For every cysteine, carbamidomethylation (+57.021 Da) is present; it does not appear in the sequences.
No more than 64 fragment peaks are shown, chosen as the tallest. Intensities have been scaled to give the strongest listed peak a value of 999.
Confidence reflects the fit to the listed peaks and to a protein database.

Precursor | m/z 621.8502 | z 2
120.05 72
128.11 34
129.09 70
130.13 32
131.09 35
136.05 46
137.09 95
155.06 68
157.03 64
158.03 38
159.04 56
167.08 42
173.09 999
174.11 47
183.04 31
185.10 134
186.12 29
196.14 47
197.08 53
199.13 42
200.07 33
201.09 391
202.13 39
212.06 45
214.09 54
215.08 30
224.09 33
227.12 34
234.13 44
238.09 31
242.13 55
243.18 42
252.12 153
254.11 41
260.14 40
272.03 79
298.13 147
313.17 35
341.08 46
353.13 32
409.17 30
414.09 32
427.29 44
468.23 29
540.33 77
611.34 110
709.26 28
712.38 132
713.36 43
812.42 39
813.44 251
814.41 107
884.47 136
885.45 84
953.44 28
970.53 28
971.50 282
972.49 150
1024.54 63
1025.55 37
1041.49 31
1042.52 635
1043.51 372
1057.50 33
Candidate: TVASATTAIEIR(+10.01) (99%)
Monoisotopic mass: 1241.6855 Da | Bond coverage: 10 of 11 | Organism: Homo sapiens | Precursor neutral mass: 1241.686 Da | Order taken from the database: T1-V2
Ion assignments: 185.10: y1+ | 298.13: y2+ | 427.29: y3+ | 540.33: y4+ | 611.34: y5+ | 712.38: y6+ | 813.44: y7+ | 884.47: y8+ | 971.50: y9+ | 1042.52: y10+ | 201.09: b2+ | 272.03: b3+ | 167.08: y1-H2O+ | 409.17: y3-H2O+ | 953.44: y9-H2O+ | 1024.54: y10-H2O+ | 183.04: b2-H2O+ | 254.11: b3-H2O+ | 341.08: b4-H2O+ | 173.09: a2+ | 713.36: y6+ M+1 | 814.41: y7+ M+1 | 885.45: y8+ M+1 | 972.49: y9+ M+1 | 1043.51: y10+ M+1

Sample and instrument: Species sampled: Homo sapiens. Measurements were performed with Orbitrap Fusion as the instrument. MS2 resolution: low (0.5 m/z tolerance).